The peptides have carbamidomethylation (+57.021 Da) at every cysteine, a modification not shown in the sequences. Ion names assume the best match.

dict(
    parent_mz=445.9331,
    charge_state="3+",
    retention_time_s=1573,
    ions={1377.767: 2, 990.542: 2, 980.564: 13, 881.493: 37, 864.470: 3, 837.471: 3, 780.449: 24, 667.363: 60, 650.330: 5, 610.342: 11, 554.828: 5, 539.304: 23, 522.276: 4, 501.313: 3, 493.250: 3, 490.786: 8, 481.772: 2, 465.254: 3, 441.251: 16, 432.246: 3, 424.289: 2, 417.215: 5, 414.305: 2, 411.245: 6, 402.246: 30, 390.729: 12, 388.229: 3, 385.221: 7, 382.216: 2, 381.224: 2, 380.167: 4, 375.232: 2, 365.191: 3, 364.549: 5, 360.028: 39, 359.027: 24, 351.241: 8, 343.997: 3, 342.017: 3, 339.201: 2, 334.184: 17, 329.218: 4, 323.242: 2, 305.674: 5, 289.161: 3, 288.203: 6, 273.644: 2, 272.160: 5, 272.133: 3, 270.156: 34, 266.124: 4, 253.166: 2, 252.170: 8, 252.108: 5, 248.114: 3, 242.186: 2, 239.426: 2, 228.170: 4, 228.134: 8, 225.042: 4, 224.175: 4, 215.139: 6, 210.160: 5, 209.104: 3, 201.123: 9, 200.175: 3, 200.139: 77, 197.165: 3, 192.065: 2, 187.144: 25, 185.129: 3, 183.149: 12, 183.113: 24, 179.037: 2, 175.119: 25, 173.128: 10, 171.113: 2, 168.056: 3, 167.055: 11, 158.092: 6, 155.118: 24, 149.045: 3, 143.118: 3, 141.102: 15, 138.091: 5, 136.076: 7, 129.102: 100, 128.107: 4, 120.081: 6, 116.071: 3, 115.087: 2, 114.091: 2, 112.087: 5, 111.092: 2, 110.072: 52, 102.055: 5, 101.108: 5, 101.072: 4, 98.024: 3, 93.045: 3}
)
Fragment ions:
101.108: imm(K)
110.072: imm(H)
112.087: imm(R-NH3)
143.118: internal LG-CO
158.092: y1-NH3
171.113: internal LG
173.128: internal VT-CO
175.119: y1
183.113: internal VT-H2O
187.144: internal TL-CO
200.139: a2
200.175: internal KV-CO
201.123: internal VT
209.104: internal AH
215.139: internal TL
228.134: b2
228.170: internal KV
242.186: internal IK
252.108: internal HN
266.124: internal GAH
270.156: y4++
272.160: internal TLG
288.203: y2
305.674: y5++
329.218: internal KVT
334.184: y6++
339.201: b3-NH3
365.191: internal HNI
380.167: internal GAHN
382.216: y7-NH3++
385.221: y3-NH3
390.729: y7++
402.246: y3
432.246: y8-H2O++
441.251: y8++
490.786: y9++
522.276: y4-NH3
539.304: y4
554.828: y10++
610.342: y5
650.330: y6-NH3
667.363: y6
780.449: y7
864.470: y8-NH3
881.493: y8
980.564: y9
Ranking:
  NIKVTLGAHNIR	0.99
Theoretical neutral mass: 1334.7783 Da
Bonds covered: 10 of 11
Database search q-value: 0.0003
Measured neutral mass: 1334.777 Da

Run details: The sample is from Rattus rattus. Recorded for this sample: material: limb bone; extract: acid-insoluble guanidine hydrochloride extract. Proteins were digested with trypsin. Run on Q Exactive HF.